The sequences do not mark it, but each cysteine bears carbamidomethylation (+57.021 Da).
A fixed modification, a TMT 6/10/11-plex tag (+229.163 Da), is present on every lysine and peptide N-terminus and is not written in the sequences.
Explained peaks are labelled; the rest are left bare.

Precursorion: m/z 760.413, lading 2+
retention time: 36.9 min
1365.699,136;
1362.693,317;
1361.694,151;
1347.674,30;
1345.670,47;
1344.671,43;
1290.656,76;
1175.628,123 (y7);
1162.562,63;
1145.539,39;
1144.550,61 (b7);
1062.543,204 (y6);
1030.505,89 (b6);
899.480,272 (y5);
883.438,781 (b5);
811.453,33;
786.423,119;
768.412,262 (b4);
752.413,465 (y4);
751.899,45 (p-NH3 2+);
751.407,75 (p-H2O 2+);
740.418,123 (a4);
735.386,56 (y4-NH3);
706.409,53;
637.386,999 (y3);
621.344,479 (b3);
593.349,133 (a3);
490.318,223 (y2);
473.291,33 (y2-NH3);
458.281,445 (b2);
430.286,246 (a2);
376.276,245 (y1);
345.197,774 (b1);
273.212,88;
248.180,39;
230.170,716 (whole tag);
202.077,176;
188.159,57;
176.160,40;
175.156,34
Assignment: DIYFN(deam)FNK
Certainty: 0.99
PTMs: deamidation on N5; Formula: C67[13C]8H108N12[15N]2O19; Calculated mass: 1518.8124 Da; Matched intensity: 82%; Cleavages seen: 7 of 7; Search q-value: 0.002; Neutral mass: 1518.811 Da

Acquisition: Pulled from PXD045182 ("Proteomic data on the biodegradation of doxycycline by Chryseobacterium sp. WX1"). The biological material was derived from Chryseobacterium sp. P567. Recorded for this sample: strain: WX1; material: cells; time: 24 h; medium: doxycycline degradation medium. The digest was prepared with trypsin. Tandem mass spectra were obtained on Orbitrap Exploris 480 by means of HCD fragmentation.